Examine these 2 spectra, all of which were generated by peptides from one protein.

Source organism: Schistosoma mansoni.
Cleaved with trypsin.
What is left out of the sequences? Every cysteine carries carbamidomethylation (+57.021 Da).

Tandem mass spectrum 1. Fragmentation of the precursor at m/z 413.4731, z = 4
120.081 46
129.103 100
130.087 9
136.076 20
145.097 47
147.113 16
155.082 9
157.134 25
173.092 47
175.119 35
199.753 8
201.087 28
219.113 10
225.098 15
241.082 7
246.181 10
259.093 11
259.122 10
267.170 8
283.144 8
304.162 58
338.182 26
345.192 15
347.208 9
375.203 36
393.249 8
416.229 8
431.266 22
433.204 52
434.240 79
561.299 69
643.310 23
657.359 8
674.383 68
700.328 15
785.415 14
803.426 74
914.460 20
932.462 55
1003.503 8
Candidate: SKFAITAEELKEER (near certain, 98%)
Identified fragments:
y1+	175.119
y2+	304.162
y3+	433.204
y4+	561.299
y5+	674.383
y6+	803.426
y7+	932.462
y8+	1003.503
b4+	434.240
y5-NH3+	657.359
y6-H2O+	785.415
y7-H2O+	914.460
b3-H2O+	345.192
b4-H2O+	416.229
internal-TA-CO	145.097
internal-TA-H2O	155.082
internal-TA	173.092
internal-AE	201.087
internal-FA	219.113
internal-EE-H2O	241.082
internal-EE	259.093
internal-KFA	347.208
immonium F	120.081

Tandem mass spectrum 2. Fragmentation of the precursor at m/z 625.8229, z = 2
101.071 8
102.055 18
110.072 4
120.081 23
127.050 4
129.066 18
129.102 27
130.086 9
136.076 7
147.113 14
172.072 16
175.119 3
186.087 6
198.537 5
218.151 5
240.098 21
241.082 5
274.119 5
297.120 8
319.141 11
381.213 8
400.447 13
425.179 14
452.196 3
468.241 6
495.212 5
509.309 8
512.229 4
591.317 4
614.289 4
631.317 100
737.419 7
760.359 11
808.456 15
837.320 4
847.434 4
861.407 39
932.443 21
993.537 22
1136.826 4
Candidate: EQGQALDKYAK (near certain, 99%)
Identified fragments:
y1+	147.113
y2+	218.151
y3+	381.213
y4+	509.309
y6+	737.419
y7+	808.456
y9+	993.537
y1-H2O+	129.102
y1-NH3+	130.086
b2-H2O+	240.098
b2-NH3+	241.082
b3-H2O+	297.120
b4-H2O+	425.179
a1+	102.055
immonium Q	101.071
immonium Y	136.076
Apparently also in the isolation window: GNFATEPGQSSR, 2+, precursor 625.79. Ions: b2+ 172.072, y1+ 175.119, b3+ 319.141, y6+ 631.317, y7+ 760.359, y8+ 861.407, y9+ 932.443

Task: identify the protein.
Malate dehydrogenase (G4V7Z7).

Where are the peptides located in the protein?
EQGQALDKYAK (111-121), SKFAITAEELKEER (310-323).

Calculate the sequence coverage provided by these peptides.
Residue count: 25 covered of 329 total (8%).